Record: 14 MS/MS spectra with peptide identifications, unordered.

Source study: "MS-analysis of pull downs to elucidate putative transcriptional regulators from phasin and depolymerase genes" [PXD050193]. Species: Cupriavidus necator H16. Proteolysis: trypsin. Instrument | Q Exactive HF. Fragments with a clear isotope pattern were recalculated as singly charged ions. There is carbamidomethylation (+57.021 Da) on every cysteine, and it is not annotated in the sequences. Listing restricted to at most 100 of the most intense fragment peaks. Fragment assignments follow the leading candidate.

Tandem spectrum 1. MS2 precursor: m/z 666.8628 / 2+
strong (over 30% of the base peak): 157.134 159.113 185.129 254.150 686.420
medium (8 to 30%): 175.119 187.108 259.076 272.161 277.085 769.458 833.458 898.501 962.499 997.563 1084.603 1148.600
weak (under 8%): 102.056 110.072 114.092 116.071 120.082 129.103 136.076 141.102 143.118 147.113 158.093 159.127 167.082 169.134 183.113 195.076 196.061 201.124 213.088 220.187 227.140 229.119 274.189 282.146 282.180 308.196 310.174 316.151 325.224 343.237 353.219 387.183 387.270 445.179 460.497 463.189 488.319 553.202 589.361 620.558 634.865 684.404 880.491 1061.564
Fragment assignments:
102.056: imm(E)
157.134: a2
158.093: y1-NH3
159.113: int SV-CO
175.119: y1
183.113: int IS-H2O
185.129: b2
187.108: int SV
201.124: int IS
229.119: int VE
254.150: b3-H2O
259.076: int EM[Oxidation]-H2O
272.161: b3
274.189: y2
277.085: int EM[Oxidation]
316.151: int SVE
353.219: b4-H2O
387.270: y3
463.189: int SVEM[Oxidation]
488.319: y4
589.361: y5
634.865: precursor-CH4SO(2+)
686.420: y6
769.458: y7-CH4SO
833.458: y7
898.501: y8-CH4SO
962.499: y8
997.563: y9-CH4SO
1061.564: y9
1084.603: y10-CH4SO
1148.600: y10
Peptide matches:
#1 AISVEM[Oxidation]PTTLVR, confident
PTMs: oxidation on M6
Molecular formula: C57H101N15O19S
Mass error: -0.6 ppm
Species: Cupriavidus necator
Stretches of unproven order: A1-I2

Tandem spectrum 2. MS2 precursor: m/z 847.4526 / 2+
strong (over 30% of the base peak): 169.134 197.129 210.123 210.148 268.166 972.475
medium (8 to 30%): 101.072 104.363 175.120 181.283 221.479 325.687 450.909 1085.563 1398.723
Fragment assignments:
101.072: imm(Q)
169.134: a2
175.120: y1
197.129: b2
268.166: int PVA
972.475: y8
1085.563: y9
1398.723: y12
Peptide matches:
#1 VPVANQIEANQQLNR, fairly confident
PTMs: none
Molecular formula: C71H120N24O24
Mass error: -0.0 ppm
Species: Cupriavidus necator
Stretches of unproven order: V1-P2, A4-Q6, E8-N14

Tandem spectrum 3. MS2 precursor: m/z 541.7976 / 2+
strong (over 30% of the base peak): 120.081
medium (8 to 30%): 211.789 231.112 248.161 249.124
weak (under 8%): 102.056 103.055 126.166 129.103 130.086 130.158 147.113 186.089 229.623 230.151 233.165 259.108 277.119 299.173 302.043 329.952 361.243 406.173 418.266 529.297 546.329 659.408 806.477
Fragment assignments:
102.056: a1
120.081: imm(F)
129.103: y1-H2O
130.086: y1-NH3
147.113: y1
186.089: int QG
230.151: y2-H2O
248.161: y2
249.124: a2
259.108: b2-H2O
277.119: b2
299.173: int IQG
361.243: y3
406.173: b3-H2O
418.266: y4
529.297: y5-NH3
546.329: y5
659.408: y6
806.477: y7
Peptide matches:
#1 EFFIQGITK, confident
PTMs: none
Molecular formula: C52H79N11O14
Mass error: -0.1 ppm
Species: Cupriavidus necator
Stretches of unproven order: E1-F2

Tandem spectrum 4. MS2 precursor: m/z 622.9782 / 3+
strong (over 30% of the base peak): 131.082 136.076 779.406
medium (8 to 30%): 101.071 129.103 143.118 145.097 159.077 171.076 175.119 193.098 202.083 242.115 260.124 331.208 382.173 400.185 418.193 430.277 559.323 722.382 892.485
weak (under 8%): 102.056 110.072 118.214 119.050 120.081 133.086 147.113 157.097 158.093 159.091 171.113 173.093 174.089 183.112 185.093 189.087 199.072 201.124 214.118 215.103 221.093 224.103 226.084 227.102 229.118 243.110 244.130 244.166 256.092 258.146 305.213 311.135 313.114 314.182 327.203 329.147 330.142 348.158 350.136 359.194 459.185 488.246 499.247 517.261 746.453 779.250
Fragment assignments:
101.071: imm(Q)
102.056: imm(E)
129.103: int VG-CO
131.082: a2
136.076: imm(Y)
143.118: int AV-CO
145.097: int AT-CO
157.097: int VG
158.093: y1-NH3
159.077: b2
171.076: int TS-H2O
171.113: int AV
173.093: int AT
174.089: int SN-CO
175.119: y1
189.087: int TS
193.098: int GY-CO
201.124: int VE-CO
202.083: int SN
221.093: int GY
229.118: int VE
242.115: b3-H2O
243.110: int NQ
258.146: int SAV
260.124: b3
314.182: y3-NH3
329.147: b4-H2O
330.142: int SNQ
331.208: y3
350.136: int GYE
359.194: int TSAV
400.185: b5-H2O
418.193: b5
430.277: y4
459.185: int ESNQ
499.247: b6-H2O
517.261: b6
559.323: y5
722.382: y6
779.406: y7
892.485: y8
Peptide matches:
#1 SATSAVESNQLGYEVGVR, confident
PTMs: none
Molecular formula: C78H127N23O30
Mass error: +0.5 ppm
Species: Cupriavidus necator
Stretches of unproven order: S1-A2, S4-A5, E7-Q10, G16-V17

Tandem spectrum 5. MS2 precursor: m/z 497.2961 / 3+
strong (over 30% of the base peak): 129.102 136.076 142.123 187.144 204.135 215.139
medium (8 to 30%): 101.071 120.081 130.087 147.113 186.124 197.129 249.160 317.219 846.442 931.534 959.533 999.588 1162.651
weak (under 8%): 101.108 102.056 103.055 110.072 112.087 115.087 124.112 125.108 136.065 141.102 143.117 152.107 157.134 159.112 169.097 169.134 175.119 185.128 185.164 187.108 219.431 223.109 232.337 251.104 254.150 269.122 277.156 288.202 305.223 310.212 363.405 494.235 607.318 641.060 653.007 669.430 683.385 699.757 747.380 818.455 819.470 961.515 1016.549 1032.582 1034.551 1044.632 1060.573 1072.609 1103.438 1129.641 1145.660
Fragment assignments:
101.108: imm(K)
112.087: imm(R-NH3)
129.102: y1-H2O
130.087: y1-NH3
136.076: imm(Y)
147.113: y1
159.112: y3(2+)
186.124: y2-H2O
187.108: y2-NH3
187.144: a2
197.129: b2-H2O
204.135: y2
215.139: b2
223.109: int YS-CO
249.160: int IY-CO
251.104: int YS
254.150: int PGV
277.156: int IY
310.212: b3-H2O
317.219: y3
494.235: int YSSR
669.430: y7
999.588: y10
1162.651: y11
Peptide matches:
#1 ITIYSSRPGVVIGK, confident
PTMs: none
Molecular formula: C68H116N18O19
Mass error: +0.0 ppm
Species: Cupriavidus necator
Stretches of unproven order: I1-T2, S5-R7, P8-V11

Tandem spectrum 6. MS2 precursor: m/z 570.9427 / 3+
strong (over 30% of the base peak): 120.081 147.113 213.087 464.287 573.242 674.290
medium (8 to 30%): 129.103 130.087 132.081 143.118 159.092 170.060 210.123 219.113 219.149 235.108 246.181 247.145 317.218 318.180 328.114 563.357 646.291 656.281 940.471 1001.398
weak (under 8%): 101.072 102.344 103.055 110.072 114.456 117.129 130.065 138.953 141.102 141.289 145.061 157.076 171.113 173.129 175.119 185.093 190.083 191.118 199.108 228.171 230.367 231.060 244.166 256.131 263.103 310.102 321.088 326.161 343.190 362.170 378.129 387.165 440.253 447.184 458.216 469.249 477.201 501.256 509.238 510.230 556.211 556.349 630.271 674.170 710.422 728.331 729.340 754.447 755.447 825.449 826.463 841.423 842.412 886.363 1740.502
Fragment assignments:
120.081: imm(F)
129.103: y1-H2O
130.087: y1-NH3
143.118: int AV-CO
147.113: y1
159.092: imm(W)
171.113: int AV
185.093: int PD-CO
191.118: int FA-CO
199.108: int TP
213.087: int PD
219.113: int FA
219.149: int FV-CO
228.171: y2-H2O
231.060: int DD
235.108: int DF-CO
246.181: y2
247.145: int FV
263.103: int DF
317.218: y3
318.180: int VFA
326.161: b2-NH3
328.114: int PDD
343.190: b2
362.170: int DFV
378.129: int DDF
387.165: int RDD
458.216: b3
464.287: y4
477.201: int DDFV
509.238: int DFVF
556.211: b4-NH3
563.357: y5
573.242: b4
646.291: a5
656.281: b5-H2O
674.290: b5
710.422: y6
825.449: y7
886.363: b7
940.471: y8
1001.398: b8
Peptide matches:
#1 WRDDTPDDFVFAVK, confident
PTMs: none
Molecular formula: C79H111N19O24
Mass error: +0.8 ppm
Species: Cupriavidus necator
Stretches of unproven order: W1-R2

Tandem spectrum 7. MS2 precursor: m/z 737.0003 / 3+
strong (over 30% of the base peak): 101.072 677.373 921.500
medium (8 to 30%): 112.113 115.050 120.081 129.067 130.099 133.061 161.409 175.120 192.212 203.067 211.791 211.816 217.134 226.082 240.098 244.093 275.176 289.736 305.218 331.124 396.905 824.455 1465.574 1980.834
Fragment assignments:
101.072: imm(Q)
120.081: imm(F)
175.120: y1
203.067: b2
244.093: int DQ
331.124: b3
677.373: y5
824.455: y6
921.500: y7
Peptide matches:
#1 SDQQNTQQDDQPFFNIQR, fairly confident
PTMs: none
Molecular formula: C92H137N29O35
Mass error: -1.9 ppm
Species: Cupriavidus necator
Stretches of unproven order: S1-D2, Q4-Q11, F14-Q17

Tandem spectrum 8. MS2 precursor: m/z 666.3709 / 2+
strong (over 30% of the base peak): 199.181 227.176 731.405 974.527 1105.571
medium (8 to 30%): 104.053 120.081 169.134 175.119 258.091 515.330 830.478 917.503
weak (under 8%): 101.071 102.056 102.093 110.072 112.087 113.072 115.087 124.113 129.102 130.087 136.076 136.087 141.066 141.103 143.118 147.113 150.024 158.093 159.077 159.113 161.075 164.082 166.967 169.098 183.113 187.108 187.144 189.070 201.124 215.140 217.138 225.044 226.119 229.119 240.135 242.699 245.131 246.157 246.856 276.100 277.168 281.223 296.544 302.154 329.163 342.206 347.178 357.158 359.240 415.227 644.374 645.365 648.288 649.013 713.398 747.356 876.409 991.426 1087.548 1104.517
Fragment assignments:
102.056: imm(E)
104.053: imm(M)
112.087: imm(R-NH3)
158.093: y1-NH3
159.113: int SV-CO
161.075: int MG-CO
169.098: int SV-H2O
175.119: y1
187.108: int SV
189.070: int MG
199.181: a2
217.138: int LM-CO
227.176: b2
245.131: int LM
246.157: y2
258.091: int MGS-H2O
276.100: int MGS
302.154: int LMG
359.240: y3
515.330: y5
644.374: y6
713.398: y7-H2O
731.405: y7
830.478: y8
917.503: y9
974.527: y10
1087.548: y11-H2O
1105.571: y11
Peptide matches:
#1 LLMGSVSEGVIAR, confident
PTMs: none
Molecular formula: C57H102N16O18S
Mass error: -0.5 ppm
Species: Cupriavidus necator
Stretches of unproven order: G9-V10

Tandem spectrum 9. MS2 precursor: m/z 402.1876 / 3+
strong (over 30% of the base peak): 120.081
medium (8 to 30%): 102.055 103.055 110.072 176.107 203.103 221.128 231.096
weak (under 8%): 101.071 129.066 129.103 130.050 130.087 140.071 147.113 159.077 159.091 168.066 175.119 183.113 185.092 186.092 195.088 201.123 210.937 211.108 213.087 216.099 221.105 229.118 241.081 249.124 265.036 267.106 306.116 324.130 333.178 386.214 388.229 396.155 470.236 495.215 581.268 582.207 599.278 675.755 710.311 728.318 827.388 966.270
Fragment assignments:
102.055: imm(E)
110.072: imm(H)
120.081: imm(F)
129.103: y1-H2O
130.087: y1-NH3
147.113: y1
195.088: int HG
201.123: int EV-CO
203.103: int TE-CO
211.108: int EV-H2O
213.087: int TE-H2O
221.128: a2
229.118: int EV
231.096: int TE
249.124: b2
324.130: int EHG
333.178: y3
470.236: y4
581.268: y5-H2O
599.278: y5
710.311: y6-H2O
728.318: y6
827.388: y7
Peptide matches:
#1 FTEVEEHGEK, confident
PTMs: none
Molecular formula: C52H77N13O20
Mass error: +0.2 ppm
Species: Cupriavidus necator
Stretches of unproven order: F1-T2, G8-E9

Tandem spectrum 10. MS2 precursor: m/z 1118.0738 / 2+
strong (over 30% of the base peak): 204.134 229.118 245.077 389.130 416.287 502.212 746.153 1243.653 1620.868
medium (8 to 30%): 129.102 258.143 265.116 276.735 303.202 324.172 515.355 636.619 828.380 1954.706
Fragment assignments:
129.102: y1-H2O
204.134: y2
229.118: b2
245.077: int DE
258.143: int SGI
265.116: int TY
303.202: y3
389.130: int DESG
416.287: y4
502.212: b5
515.355: y5
1243.653: y13
Peptide matches:
#1 LDESGITYIGAEVEAGDVLVGK, fairly confident
PTMs: none
Molecular formula: C98H159N23O36
Mass error: +0.6 ppm
Species: Cupriavidus necator
Stretches of unproven order: L1-D2, E3-G5, I6-I9, G10-D17, G21-K22

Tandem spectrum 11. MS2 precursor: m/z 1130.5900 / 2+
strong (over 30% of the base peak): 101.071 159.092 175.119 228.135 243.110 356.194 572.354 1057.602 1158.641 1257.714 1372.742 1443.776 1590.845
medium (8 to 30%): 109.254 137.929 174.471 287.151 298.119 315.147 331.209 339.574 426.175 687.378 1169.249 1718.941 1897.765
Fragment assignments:
101.071: imm(Q)
159.092: imm(W)
175.119: y1
228.135: b2
243.110: int NQ
287.151: int QW-CO
315.147: int QW
331.209: y3
356.194: b3
572.354: y5
687.378: y6
1057.602: y10
1158.641: y11
1257.714: y12
1372.742: y13
1443.776: y14
1590.845: y15
Peptide matches:
#1 LNQWQFADVTGSLIDQLGVR, confident
PTMs: none
Molecular formula: C101H158N28O31
Mass error: +0.3 ppm
Species: Cupriavidus necator
Stretches of unproven order: L1-N2, W4-Q5, G11-I14, Q16-L17, G18-V19

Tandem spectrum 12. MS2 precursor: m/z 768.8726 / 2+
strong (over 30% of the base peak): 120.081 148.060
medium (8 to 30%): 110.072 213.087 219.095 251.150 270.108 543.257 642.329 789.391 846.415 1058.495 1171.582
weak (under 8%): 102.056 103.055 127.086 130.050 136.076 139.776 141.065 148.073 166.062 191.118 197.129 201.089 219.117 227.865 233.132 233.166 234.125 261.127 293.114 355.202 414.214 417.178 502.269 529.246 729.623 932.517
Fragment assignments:
102.056: imm(E)
110.072: imm(H)
120.081: imm(F)
130.050: y1-H2O
136.076: imm(Y)
148.060: y1
201.089: y2-H2O
213.087: int PD
219.095: y2
251.150: b2
270.108: int GPD
293.114: int YE
414.214: b3
417.178: int FGPD
543.257: b4
642.329: b5
789.391: b6
846.415: b7
1058.495: b9
1171.582: b10
Peptide matches:
#1 IHYEVFGPDLFAE, confident
PTMs: none
Molecular formula: C74H101N15O21
Mass error: +0.7 ppm
Species: Cupriavidus necator
Stretches of unproven order: I1-H2, P8-D9

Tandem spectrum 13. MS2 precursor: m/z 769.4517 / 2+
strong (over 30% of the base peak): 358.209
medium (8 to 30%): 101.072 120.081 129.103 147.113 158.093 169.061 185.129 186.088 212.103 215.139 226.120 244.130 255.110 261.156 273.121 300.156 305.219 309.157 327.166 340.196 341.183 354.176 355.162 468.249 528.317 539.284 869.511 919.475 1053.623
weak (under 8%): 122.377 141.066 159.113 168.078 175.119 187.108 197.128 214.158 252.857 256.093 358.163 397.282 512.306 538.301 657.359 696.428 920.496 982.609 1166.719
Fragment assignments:
101.072: a1
129.103: y1-H2O
147.113: y1
158.093: a2
159.113: int SV-CO
168.078: b2-H2O
169.061: b2-NH3
185.129: int LA
186.088: b2
187.108: int SV
212.103: int PN
244.130: y2-NH3
255.110: b3-H2O
256.093: b3-NH3
261.156: y2
273.121: b3
300.156: int LEG
341.183: y3-NH3
354.176: b4-H2O
355.162: b4-NH3
358.209: y3
397.282: int VLAL
468.249: b5-NH3
528.317: y5
538.301: b6-H2O
539.284: b6-NH3
657.359: y6
869.511: y8
1166.719: y11
Peptide matches:
#1 QGSVLALVLEGLPNK, confident
PTMs: none
Molecular formula: C69H120N18O21
Mass error: +0.8 ppm
Species: Cupriavidus necator
Stretches of unproven order: Q1-G2, L5-L7, V8-L9, G11-L12

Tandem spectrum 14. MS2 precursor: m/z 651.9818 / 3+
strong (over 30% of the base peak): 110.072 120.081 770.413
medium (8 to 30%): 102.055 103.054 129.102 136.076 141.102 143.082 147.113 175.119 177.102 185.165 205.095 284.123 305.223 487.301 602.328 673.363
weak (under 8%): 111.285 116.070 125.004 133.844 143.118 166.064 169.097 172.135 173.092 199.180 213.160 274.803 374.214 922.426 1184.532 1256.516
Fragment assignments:
102.055: imm(E)
110.072: imm(H)
120.081: imm(F)
141.102: int PA-CO
169.097: int PA
175.119: y1
177.102: int GF-CO
185.165: a2
205.095: int GF
213.160: b2
284.123: int DPA
374.214: y3
487.301: y4
602.328: y5
673.363: y6
770.413: y7
922.426: b9
1184.532: b11
Peptide matches:
#1 LVVHDDGEGFDPADLAQR, fairly confident
PTMs: none
Molecular formula: C84H128N24O30
Mass error: +0.4 ppm
Species: Cupriavidus necator
Stretches of unproven order: L1-V2, V3-G9, F10-D11, A16-Q17